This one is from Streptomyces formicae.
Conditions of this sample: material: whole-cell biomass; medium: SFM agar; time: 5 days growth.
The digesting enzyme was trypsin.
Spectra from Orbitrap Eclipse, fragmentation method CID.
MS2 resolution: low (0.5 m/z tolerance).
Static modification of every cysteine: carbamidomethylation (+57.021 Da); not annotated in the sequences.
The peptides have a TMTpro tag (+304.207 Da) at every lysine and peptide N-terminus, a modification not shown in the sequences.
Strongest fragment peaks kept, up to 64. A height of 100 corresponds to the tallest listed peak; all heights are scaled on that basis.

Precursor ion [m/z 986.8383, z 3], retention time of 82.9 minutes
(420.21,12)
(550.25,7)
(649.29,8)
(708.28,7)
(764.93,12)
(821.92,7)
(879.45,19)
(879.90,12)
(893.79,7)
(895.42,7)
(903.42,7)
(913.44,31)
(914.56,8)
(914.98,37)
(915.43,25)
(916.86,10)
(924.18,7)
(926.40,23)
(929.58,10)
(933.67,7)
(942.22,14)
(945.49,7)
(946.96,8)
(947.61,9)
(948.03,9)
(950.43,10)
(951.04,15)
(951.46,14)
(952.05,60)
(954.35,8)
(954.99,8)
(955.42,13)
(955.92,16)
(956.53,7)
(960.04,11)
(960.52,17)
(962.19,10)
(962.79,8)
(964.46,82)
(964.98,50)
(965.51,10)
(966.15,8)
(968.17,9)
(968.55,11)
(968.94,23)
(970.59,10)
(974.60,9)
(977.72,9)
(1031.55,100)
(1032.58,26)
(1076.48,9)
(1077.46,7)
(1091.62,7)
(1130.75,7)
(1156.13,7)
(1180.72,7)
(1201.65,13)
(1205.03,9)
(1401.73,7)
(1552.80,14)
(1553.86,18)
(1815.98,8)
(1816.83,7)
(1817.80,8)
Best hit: TVELTVHTDDLNDAVPGLDVPYDR
Probability correct: 90%
Lower-ranked matches: none found
Molecular formula: C123[13C]7H205N31[15N]2O45
Calculated mass: 2957.4943 Da
Mass error: -0.4 ppm
Intensity explained: 37%
Source protein: Mycothiol-dependent maleylpyruvate isomerase metal-binding domain-containing protein (KY5_3890c, A0A291QBG1)
Protein positions: 150-173
Species: Streptomyces formicae
Explained peaks: 550.25 (y4), 649.29 (y5), 708.28 (b10²⁺), 764.93 (b11²⁺), 821.92 (b12²⁺), 879.45 (b13²⁺), 914.98 (b14²⁺), 929.58 (b6-H2O or y17-NH3²⁺), 947.61 (b6), 955.42 (b15-H2O²⁺), 964.46 (b15²⁺), 1031.55 (y9), 1032.58 (y9 M+1), 1130.75 (y10), 1201.65 (y11), 1205.03 (b20²⁺)